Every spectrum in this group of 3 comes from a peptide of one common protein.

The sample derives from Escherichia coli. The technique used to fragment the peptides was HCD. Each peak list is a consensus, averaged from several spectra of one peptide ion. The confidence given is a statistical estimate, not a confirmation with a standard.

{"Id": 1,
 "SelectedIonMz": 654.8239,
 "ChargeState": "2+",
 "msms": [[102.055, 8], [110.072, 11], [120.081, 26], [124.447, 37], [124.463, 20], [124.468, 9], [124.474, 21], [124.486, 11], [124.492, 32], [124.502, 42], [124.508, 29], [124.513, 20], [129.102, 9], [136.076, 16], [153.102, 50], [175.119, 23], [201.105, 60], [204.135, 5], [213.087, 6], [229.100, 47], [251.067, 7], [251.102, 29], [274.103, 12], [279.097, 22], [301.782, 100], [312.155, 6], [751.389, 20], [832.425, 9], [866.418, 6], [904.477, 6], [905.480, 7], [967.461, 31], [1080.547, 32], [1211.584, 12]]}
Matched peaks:
Imm-Y 136.08
y1 175.12
a2 201.11
b2 229.10
y5 751.39
y6 866.42
y7 967.46
y8 1080.55
y9 1211.58
Possible identities: {"PMLTDQWYVR": "99%"}

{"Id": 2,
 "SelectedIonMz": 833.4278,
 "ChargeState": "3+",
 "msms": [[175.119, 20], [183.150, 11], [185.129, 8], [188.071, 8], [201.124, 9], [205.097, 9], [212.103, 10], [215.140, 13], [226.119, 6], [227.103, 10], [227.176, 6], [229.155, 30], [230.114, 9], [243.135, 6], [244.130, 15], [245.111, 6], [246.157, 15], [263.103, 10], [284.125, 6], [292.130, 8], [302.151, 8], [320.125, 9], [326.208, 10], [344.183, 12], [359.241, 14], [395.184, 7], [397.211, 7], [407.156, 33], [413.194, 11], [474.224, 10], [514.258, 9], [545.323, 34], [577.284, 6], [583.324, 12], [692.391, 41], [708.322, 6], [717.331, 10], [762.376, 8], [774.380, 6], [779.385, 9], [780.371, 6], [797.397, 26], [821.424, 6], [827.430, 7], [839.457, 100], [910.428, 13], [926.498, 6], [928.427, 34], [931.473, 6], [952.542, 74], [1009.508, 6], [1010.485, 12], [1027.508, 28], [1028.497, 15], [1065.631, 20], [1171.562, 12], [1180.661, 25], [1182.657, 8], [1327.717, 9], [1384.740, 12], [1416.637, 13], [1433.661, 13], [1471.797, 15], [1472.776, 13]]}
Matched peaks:
y1 175.12
IA internal 185.13
GF internal 205.10
VSG-H2O internal 226.12
II internal 227.18
VSG internal 244.13
y2 246.16
FD internal 263.10
SGF internal 292.13
GFD internal 320.13
y3 359.24
b3-H2O 395.18
SGFD internal 407.16
b3 413.19
b9^2 514.26
y4 545.32
b11-H2O^2 577.28
y5 692.39
b13-H2O^2 708.32
b13^2 717.33
b7-H2O 779.39
b7-NH3 780.37
b7 797.40
b15-H2O^2 821.42
parent-H2O^3 827.43
y6 839.46
b8-H2O 910.43
b8 928.43
y7 952.54
b9-H2O 1009.51
b9-NH3 1010.49
b9 1027.51
b9 M+1 1028.50
y8 1065.63
b11 1171.56
y9 1180.66
y10 1327.72
y11 1384.74
b13-NH3 1416.64
b13 1433.66
y12 1471.80
Possible identities: {"QFHPTSVMVSGFDIIFFWIAR": "99%"}

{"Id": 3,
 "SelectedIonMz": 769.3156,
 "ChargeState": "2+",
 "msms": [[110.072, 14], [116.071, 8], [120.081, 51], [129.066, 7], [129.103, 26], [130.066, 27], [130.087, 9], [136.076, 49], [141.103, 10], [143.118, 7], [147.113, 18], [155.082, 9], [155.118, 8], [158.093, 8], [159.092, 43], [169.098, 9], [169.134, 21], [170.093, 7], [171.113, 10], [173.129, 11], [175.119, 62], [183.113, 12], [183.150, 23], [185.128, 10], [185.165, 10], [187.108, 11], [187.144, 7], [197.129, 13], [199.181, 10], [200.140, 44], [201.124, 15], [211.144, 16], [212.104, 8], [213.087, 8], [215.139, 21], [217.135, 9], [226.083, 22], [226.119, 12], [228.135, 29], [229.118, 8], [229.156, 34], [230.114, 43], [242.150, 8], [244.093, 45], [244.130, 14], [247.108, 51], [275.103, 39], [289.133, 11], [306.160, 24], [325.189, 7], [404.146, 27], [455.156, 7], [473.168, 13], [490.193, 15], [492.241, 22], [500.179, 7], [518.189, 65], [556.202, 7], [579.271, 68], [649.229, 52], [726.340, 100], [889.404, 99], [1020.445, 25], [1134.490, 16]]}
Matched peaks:
Imm-F 120.08
Imm-Y 136.08
y1-NH3 158.09
Imm-W 159.09
y1 175.12
EN-H2O internal 226.08
EN internal 244.09
a2 247.11
b2 275.10
y2-NH3 289.13
y2 306.16
b3 404.15
a4 490.19
y3 492.24
b4-H2O 500.18
b4 518.19
y4 579.27
b5 649.23
y5 726.34
y6 889.40
y7 1020.45
y8 1134.49
Possible identities: {"Q(-17.03)YENMYFSWMR": "99%"}

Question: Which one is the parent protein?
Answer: Valine--tRNA ligase (valS, P07118).

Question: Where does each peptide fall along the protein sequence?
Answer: PMLTDQWYVR (376-385), QYENMYFSWMR (408-418), QFHPTSVMVSGFDIIFFWIAR (498-518).

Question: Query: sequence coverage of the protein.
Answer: They cover 4% of the protein, 42 of its 951 residues.